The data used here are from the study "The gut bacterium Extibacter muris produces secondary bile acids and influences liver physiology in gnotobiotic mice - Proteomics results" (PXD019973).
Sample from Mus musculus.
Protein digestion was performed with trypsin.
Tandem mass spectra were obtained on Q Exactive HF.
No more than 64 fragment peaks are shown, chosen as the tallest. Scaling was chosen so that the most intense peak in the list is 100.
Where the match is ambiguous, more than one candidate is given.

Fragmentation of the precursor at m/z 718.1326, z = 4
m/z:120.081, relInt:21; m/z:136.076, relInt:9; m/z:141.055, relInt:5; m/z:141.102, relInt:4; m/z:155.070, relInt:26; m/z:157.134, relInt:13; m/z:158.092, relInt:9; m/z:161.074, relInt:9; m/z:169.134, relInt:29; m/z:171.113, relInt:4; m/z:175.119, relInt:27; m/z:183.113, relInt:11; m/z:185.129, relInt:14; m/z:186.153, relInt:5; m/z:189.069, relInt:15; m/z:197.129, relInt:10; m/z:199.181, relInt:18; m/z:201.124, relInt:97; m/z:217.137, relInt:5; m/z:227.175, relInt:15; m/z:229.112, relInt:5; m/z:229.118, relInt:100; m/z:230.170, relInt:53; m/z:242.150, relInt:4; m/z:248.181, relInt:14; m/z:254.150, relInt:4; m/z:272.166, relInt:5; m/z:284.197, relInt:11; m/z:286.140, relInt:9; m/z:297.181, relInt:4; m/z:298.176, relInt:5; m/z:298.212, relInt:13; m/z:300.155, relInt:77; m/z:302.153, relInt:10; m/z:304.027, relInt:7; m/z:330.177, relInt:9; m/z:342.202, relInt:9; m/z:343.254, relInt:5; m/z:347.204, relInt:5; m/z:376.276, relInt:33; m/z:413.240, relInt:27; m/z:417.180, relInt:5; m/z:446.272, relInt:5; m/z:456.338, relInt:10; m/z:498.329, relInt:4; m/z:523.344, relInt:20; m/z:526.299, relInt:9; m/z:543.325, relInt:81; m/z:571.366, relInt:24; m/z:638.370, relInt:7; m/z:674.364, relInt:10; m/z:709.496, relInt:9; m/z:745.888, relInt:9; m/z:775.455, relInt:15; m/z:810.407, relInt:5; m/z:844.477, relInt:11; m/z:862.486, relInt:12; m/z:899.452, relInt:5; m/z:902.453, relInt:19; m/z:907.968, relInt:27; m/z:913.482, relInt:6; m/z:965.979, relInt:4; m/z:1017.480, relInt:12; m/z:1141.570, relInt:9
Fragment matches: {"175.119": "y(1)", "347.204": "y(3)", "446.272": "y(4)", "543.325": "y(5)", "272.166": "y(5)^2", "674.364": "y(6)", "902.453": "y(8)", "1017.480": "y(9)", "907.968": "y(14)^2", "229.118": "b(2)", "300.155": "b(3)", "413.240": "b(4)", "158.092": "y(1)-NH3", "330.177": "y(3)-NH3", "526.299": "y(5)-NH3", "899.452": "y(14)-NH3^2", "201.124": "a(2)", "157.134": "internal-LA-CO", "161.074": "internal-GM-CO", "169.134": "internal-PV-CO", "171.113": "internal-LG", "185.129": "internal-LA", "189.069": "internal-GM", "197.129": "internal-PV", "199.181": "internal-IL-CO", "227.175": "internal-IL", "284.197": "internal-LLG", "298.176": "internal-PVT", "298.212": "internal-LAI", "302.153": "internal-LGM", "417.180": "internal-GMLD", "913.482": "internal-PVEK[TMT6plex]DD", "230.170": "whole tag"}
Candidate peptides:
* DLAILLGMLDPVEK[TMT6plex]DDNNMPVTAR [0.90]
Monoisotopic mass: 2868.4928 Da | Matched intensity: 70% | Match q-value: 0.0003 | Protein match: Peroxiredoxin-6 (Prdx6, O08709) | Organism: Mus musculus | Measured neutral mass: 2868.501 Da | Order not shown by the fragments: D1-L2, L5-D10, P11-D15, T22-A23